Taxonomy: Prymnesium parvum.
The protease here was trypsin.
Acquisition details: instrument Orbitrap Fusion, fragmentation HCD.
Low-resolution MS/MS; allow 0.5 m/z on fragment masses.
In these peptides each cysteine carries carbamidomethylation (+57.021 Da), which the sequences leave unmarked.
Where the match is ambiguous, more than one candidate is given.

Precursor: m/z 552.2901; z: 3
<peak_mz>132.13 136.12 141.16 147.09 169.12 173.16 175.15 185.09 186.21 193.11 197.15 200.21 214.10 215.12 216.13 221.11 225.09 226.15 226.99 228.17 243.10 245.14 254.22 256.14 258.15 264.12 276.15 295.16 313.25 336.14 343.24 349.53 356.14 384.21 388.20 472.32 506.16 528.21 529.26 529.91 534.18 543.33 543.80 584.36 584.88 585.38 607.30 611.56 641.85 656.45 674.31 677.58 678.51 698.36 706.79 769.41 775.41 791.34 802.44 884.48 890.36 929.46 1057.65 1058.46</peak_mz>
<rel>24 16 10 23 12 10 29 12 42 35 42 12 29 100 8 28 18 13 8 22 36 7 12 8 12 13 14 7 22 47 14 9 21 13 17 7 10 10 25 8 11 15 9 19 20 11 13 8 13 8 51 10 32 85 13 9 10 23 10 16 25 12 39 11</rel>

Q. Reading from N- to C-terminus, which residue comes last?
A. K, that is, lysine.

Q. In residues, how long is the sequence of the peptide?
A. Residue count: 15.

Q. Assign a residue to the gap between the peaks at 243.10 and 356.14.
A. The gap equals 113.04 and corresponds to leucine or isoleucine (L/I), which has a residue mass of 113.08.

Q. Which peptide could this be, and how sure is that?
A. EILNQPSAKPATEEK, 99%

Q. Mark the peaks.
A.
y1+: 147.09
y2+: 276.15
y4+: 506.16
y6+: 674.31
y7+: 802.44
y10+: 1057.65
y10++: 529.26
y13++: 706.79
b2+: 243.10
b3+: 356.14
y2-H2O+: 258.15
y3-NH3+: 388.20
b2-H2O+: 225.09
a2+: 215.12
y10+ iso1: 1058.46

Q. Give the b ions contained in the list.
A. b2 and b3.